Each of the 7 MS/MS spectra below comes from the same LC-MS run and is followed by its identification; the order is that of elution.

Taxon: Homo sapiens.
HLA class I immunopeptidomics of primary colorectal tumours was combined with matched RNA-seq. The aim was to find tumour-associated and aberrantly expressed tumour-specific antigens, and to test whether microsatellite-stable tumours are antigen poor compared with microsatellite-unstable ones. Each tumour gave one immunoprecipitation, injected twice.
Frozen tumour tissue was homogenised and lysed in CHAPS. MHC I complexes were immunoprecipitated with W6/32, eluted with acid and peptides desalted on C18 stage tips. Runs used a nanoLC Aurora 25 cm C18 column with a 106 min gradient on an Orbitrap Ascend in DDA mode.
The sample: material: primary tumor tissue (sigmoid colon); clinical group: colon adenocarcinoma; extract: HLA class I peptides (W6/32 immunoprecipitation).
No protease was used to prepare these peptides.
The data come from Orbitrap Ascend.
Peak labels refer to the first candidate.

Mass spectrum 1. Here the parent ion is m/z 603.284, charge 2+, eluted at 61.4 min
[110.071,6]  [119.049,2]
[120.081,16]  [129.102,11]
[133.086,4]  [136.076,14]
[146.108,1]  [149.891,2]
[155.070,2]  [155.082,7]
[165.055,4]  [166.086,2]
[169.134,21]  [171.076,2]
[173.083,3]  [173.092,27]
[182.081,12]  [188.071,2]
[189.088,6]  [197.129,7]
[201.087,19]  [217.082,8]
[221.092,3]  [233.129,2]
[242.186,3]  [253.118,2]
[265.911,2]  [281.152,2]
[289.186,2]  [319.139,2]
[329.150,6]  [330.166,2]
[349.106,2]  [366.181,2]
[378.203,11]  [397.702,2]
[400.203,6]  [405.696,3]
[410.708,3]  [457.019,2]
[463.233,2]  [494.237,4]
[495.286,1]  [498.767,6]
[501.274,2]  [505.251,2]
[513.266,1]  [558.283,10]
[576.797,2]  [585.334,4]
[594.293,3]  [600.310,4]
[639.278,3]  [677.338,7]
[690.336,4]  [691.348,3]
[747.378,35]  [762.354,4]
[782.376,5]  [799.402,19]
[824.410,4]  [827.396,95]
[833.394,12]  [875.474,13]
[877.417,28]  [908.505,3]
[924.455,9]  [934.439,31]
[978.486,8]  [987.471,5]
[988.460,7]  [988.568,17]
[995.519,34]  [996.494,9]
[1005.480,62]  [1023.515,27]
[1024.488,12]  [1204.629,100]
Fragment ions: 182.08 = y1 | 329.15 = y2 | 762.35 = y5 | 833.39 = y6 | 934.44 = y7 | 1005.48 = y8 | 201.09 = b2 | 600.31 = b6 | 877.42 = b8 | 1024.49 = b9 | 987.47 = y8-H2O | 988.46 = y8-NH3 | 494.24 = y8-H2O^2 | 173.09 = a2 | 996.49 = a9 | 505.25 = int(ARYN) | 120.08 = imm. F | 136.08 = imm. Y
Peptide matches: {"AEATARYNFY": "firm"}

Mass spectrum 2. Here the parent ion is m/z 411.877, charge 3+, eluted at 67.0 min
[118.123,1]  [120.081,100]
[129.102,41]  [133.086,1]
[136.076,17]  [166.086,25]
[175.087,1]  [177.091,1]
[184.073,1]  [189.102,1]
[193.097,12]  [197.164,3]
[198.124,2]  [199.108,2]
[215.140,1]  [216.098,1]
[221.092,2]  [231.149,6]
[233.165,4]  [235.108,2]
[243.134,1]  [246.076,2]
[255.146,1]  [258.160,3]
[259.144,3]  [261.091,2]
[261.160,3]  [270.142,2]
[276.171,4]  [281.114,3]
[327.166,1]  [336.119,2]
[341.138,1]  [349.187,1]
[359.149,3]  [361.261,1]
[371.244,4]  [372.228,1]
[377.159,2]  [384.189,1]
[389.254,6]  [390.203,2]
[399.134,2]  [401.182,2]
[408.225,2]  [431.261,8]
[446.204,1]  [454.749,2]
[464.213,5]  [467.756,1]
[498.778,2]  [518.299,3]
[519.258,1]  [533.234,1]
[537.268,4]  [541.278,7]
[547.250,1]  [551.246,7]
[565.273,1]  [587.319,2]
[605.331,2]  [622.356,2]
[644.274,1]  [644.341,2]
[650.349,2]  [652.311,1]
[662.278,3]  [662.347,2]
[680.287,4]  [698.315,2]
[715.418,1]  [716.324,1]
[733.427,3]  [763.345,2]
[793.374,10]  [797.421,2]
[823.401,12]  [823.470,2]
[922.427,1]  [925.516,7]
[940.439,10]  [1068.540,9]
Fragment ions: 166.09 = y1 | 281.11 = y2 | 716.32 = y6 | 276.17 = b2 | 389.25 = b3 | 518.30 = b4 | 605.33 = b5 | 733.43 = b6 | 1068.54 = b9 | 698.32 = y6-H2O | 940.44 = y8-H2O | 258.16 = b2-H2O | 259.14 = b2-NH3 | 371.24 = b3-H2O | 372.23 = b3-NH3 | 587.32 = b5-H2O | 715.42 = b6-H2O | 361.26 = a3 | 193.10 = int(GY-CO) | 215.14 = int(LE-CO) | 221.09 = int(GY) | 233.17 = int(FL-CO) | 243.13 = int(LE) | 261.16 = int(FL) | 336.12 = int(GYD) | 349.19 = int(KGY) | 390.20 = int(FLE) | 464.21 = int(KGYD) | 120.08 = imm. F | 136.08 = imm. Y
Peptide matches: {"KFLESKGYDF": "firm"}

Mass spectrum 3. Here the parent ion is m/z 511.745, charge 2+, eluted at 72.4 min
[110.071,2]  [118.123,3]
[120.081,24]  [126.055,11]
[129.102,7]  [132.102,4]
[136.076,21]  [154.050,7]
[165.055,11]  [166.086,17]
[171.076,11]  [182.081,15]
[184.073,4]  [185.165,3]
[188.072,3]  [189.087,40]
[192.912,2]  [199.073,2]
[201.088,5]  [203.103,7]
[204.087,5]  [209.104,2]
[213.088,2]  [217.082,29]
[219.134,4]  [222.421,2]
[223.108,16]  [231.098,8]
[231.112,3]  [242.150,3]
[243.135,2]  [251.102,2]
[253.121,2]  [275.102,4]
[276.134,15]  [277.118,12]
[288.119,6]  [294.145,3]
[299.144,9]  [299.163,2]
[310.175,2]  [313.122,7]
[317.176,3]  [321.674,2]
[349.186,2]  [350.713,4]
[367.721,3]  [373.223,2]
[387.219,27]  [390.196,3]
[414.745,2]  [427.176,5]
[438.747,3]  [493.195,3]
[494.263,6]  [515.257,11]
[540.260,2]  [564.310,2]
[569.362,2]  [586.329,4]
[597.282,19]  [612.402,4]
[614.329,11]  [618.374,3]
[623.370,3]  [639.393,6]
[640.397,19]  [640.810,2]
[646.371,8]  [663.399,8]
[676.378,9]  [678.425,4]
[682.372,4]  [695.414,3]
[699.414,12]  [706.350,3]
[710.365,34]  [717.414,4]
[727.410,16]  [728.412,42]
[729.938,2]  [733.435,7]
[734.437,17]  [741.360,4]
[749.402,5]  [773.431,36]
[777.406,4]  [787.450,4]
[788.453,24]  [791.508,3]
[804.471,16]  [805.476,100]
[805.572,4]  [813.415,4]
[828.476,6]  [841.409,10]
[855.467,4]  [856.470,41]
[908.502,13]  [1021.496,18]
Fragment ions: 182.08 = y1 | 313.12 = y2 | 209.10 = b2 | 427.18 = b4 | 540.26 = b5 | 597.28 = b6 | 299.14 = b6^2 | 710.37 = b7 | 841.41 = b8 | 646.37 = b7-CH4SO | 777.41 = b8-CH4SO | 682.37 = a7 | 813.42 = a8 | 110.07 = imm. H | 136.08 = imm. Y
Peptide matches: {"HAAM(ox)LGLMY": "good"}
Probably co-isolated: SEAARVLQF, charge 2, m/z 510.78; its peaks: 166.09 = y1 | 217.08 = b2 | 288.12 = b3 | 294.15 = y2 | 515.26 = b5 | 614.33 = b6 | 727.41 = b7 | 733.44 = y6 | 804.47 = y7 | 855.47 = b8

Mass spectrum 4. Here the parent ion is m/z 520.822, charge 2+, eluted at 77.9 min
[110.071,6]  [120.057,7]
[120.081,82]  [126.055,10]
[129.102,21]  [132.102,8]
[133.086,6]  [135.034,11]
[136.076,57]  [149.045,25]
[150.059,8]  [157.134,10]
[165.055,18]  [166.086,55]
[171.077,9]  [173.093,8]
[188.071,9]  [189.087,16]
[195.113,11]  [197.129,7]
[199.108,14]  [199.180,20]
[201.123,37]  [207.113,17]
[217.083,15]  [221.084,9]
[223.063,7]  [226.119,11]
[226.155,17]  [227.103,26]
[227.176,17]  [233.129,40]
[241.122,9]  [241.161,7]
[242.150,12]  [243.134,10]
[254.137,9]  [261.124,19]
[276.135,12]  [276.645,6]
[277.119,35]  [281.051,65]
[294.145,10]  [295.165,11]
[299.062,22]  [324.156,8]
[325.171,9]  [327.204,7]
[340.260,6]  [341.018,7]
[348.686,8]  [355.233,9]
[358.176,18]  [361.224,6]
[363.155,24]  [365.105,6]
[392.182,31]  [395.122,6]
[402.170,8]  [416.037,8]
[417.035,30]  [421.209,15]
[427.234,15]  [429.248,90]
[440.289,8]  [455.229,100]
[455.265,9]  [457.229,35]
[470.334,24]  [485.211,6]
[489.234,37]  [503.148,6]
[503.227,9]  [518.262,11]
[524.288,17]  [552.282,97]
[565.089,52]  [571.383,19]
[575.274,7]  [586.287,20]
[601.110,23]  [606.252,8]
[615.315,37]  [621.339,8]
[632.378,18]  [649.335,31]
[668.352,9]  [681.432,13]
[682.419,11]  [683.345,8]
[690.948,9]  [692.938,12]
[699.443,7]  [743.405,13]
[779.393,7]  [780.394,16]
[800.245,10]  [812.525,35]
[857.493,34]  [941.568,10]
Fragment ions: 132.10 = y1 | 470.33 = y4 | 571.38 = y5 | 699.44 = y6 | 812.53 = y7 | 941.57 = y8 | 227.18 = y2-H2O | 681.43 = y6-H2O | 682.42 = y6-NH3 | 201.12 = a2
Peptide matches: {"VEIQTPKII": "good"}
Probably co-isolated: PYPPPPPEF, charge 2, m/z 520.76; its peaks: 166.09 = y1 | 261.12 = b2 | 358.18 = b3 | 392.18 = y3 | 455.23 = b4 | 489.23 = y4 | 552.28 = b5 | 586.29 = y5 | 649.34 = b6 | 683.35 = y6 | 780.39 = y7

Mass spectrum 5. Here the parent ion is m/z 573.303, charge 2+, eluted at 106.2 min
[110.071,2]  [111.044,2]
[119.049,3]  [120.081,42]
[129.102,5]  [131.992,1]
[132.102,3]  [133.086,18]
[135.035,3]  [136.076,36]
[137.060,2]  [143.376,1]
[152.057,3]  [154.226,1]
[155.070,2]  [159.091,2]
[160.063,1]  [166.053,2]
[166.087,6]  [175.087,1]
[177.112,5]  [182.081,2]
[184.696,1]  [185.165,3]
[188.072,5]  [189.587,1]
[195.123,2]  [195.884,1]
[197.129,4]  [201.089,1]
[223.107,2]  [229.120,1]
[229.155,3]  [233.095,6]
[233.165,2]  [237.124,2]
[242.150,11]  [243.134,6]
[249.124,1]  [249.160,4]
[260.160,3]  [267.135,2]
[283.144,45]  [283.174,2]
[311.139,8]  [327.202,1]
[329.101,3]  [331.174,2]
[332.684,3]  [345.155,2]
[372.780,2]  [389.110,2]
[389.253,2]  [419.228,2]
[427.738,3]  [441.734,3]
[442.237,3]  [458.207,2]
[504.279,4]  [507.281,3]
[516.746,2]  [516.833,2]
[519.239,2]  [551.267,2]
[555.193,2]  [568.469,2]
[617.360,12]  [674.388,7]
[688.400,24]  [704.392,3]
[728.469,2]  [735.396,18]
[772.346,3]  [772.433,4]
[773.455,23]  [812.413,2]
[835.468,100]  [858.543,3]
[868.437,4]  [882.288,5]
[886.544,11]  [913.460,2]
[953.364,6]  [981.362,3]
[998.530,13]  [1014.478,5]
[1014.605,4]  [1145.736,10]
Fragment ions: 132.10 = y1 | 504.28 = y4 | 617.36 = y5 | 688.40 = y6 | 835.47 = y7 | 998.53 = y8 | 311.14 = b2 | 458.21 = b3 | 913.46 = b7 | 283.14 = a2 | 120.08 = imm. F | 136.08 = imm. Y
Peptide matches: {"FYFALRDTL": "firm"}

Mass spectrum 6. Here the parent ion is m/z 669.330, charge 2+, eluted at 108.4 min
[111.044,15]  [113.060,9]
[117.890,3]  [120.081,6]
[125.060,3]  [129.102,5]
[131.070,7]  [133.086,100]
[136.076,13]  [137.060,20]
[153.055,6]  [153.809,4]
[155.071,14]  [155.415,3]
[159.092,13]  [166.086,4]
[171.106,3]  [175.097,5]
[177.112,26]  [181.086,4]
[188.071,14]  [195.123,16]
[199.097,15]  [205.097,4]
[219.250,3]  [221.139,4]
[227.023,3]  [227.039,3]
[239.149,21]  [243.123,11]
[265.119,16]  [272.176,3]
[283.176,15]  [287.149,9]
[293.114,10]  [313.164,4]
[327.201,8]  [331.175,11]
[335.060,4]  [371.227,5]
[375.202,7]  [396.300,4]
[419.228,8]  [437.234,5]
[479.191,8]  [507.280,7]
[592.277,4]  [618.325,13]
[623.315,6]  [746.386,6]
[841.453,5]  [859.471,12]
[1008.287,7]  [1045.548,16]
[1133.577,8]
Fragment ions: 205.10 = y1 | 618.33 = y5 | 746.39 = y6 | 859.47 = y7 | 1045.55 = y8 | 293.11 = b2 | 479.19 = b3 | 592.28 = b4 | 1133.58 = b9 | 841.45 = y7-H2O | 265.12 = a2 | 136.08 = imm. Y | 159.09 = imm. W
Peptide matches: {"YEWLQKGLDW": "firm"}

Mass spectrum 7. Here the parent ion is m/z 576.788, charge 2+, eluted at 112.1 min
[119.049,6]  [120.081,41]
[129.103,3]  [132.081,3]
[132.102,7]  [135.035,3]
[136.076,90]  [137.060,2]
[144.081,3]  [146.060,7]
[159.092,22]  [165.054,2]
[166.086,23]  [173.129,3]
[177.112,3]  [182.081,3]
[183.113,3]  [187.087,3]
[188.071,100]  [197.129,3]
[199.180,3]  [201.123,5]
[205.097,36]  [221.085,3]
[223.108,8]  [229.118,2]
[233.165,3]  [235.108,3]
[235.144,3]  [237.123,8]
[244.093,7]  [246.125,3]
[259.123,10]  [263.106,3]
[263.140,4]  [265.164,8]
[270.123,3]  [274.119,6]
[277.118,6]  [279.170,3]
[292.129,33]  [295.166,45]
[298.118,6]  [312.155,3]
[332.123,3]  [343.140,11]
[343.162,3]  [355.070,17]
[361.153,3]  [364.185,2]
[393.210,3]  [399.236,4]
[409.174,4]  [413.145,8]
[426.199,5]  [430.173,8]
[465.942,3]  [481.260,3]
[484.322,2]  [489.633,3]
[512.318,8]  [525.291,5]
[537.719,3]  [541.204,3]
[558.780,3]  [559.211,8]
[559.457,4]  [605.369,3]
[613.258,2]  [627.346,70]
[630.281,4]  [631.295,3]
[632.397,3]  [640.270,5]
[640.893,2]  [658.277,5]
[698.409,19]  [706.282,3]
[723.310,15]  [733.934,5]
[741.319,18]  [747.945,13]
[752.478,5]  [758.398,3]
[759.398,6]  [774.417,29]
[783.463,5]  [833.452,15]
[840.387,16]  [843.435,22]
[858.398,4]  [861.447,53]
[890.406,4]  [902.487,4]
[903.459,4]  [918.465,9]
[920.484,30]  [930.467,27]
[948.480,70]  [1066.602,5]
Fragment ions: 205.10 = y1 | 292.13 = y2 | 399.24 = b3 | 512.32 = b4 | 627.35 = b5 | 774.42 = b6 | 861.45 = b7 | 948.48 = b8 | 187.09 = y1-H2O | 274.12 = y2-H2O | 361.15 = y3-H2O | 843.44 = b7-H2O | 930.47 = b8-H2O | 484.32 = a4 | 833.45 = a7 | 920.48 = a8 | 120.08 = imm. F | 159.09 = imm. W
Peptide matches: {"RELLDFSSW": "firm"}